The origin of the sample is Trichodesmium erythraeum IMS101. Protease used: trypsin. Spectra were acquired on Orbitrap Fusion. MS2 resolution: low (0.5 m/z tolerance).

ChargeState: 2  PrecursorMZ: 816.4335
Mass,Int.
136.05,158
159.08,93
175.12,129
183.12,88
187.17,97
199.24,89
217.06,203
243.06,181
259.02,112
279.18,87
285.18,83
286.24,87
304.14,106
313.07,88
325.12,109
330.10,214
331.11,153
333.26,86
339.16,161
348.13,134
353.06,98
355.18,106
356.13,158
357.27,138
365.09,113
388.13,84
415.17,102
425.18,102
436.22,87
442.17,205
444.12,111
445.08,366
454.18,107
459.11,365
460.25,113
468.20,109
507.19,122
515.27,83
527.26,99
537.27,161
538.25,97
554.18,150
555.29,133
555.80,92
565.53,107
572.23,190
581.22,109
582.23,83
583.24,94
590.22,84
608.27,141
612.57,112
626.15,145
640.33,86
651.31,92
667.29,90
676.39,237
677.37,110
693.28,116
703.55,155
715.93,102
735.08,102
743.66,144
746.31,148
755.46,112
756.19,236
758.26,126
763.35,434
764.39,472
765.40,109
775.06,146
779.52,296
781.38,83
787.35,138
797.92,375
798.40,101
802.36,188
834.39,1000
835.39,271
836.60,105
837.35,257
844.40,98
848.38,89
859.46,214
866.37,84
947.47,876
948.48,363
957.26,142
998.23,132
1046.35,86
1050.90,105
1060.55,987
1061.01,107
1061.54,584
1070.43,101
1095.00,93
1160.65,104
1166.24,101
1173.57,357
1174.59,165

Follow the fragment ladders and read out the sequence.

Precursor m/z 816.4335 at 2+ works out to 1630.852 Da neutral mass.

Here is the y series, read from the C-terminus and starting from water plus a proton (19.018):
y1 175.12: +156.10 = R
y2 304.14: +129.02 = E
y(n) 676.39: +372.25 = perhaps W + W
y(n) 763.35: +86.96 = S
y(n) 834.39: +71.04 = A
y(n) 947.47: +113.08 = L/I
y(n) 1060.55: +113.08 = L/I
y(n) 1173.57: +113.02 = L/I
Last y -> MH+ (whole peptide): 458.29 = a gap that this step does not resolve

b ions read from the N-terminal end; the starting point is a proton (1.007):
b2 217.06: +216.05 = a gap that fits D + T, or E + S (order open)
b3 331.11: +114.05 = N
b4 459.11: +128.00 = K/Q
b5 572.23: +113.12 = L/I
b7 798.40: +226.17 = a gap that fits E + P, or L/I + L/I (order open)

Result: [gap 216.05]N(K/Q)LLLAS[gap 372.25]ER, incomplete where a mass is shown. L stands for leucine or isoleucine, which have the same mass.

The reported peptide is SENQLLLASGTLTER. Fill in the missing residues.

216.05 Da is SE, whose residues add up to 216.075.
372.25 Da is GTLT, whose residues add up to 372.201.
The whole peptide comes to 1630.853 Da, against 1630.852 measured.

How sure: 99%
Fragment matches:
175.12,y1
217.06,b2
304.14,y2
313.07,b3-18
331.11,b3
388.13,y3-17
442.17,b4-17
459.11,b4
460.25,b4 iso1
554.18,b5-18
572.23,b5
651.31,y12^2+
667.29,b6-18
676.39,y6
677.37,y6 iso1
746.31,y7-17
763.35,y7
781.38,b7-17
798.40,b7
834.39,y8
835.39,y8 iso1
947.47,y9
948.48,y9 iso1
1060.55,y10
1173.57,y11
1174.59,y11 iso1